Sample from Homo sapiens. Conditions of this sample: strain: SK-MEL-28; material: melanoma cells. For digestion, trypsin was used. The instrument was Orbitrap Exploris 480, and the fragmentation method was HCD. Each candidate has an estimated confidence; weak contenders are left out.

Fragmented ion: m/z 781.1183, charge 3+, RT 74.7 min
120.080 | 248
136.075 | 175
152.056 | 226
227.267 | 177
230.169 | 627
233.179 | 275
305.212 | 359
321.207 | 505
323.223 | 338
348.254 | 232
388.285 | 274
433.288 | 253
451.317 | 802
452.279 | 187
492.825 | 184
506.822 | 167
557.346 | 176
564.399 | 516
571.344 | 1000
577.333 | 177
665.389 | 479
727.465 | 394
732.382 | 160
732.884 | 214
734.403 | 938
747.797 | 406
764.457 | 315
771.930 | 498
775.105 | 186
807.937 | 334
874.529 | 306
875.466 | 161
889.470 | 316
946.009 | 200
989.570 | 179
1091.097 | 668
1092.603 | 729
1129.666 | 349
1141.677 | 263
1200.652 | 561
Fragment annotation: [(451.317, "y1 +K[+304.2071]"), (564.399, "y2 +L"), (727.465, "y3 +Y"), (874.529, "y4 +F"), (1200.652, "y7 +PND"), (433.288, "b2++ +[+304.2071]-K[+304.2071]Q"), (506.822, "b3++ +F"), (1141.677, "b4 +E"), (571.344, "b4++"), (734.403, "b7++ +PND"), (807.937, "b8++ +F"), (889.470, "b9++ +Y"), (946.009, "b10++ +L"), (775.105, "precursor-H2O+++"), (120.080, "imm(F)"), (136.075, "imm(Y)"), (305.212, "intact tag")]
Best hit: [+304.2071]-K[+304.2071]QFEPNDFYLK[+304.2071]
Posterior probability: 99%
Modifications: a TMTpro tag on the N-terminus, a TMTpro tag on K1 and a TMTpro tag on K11 | Chemical formula: C92[13C]21H172N18[15N]6O28 | Monoisotopic mass: 2340.3300 Da | Mass error: +1.3 ppm | Bond coverage: 7 of 10 | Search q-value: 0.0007 | Protein: Activity-dependent neuroprotector homeobox protein (ADNP, Q9H2P0) | Protein positions: 39-49 | Organism: Homo sapiens | Neutral mass: 2340.333 Da | Specificity: one end was not made by the enzyme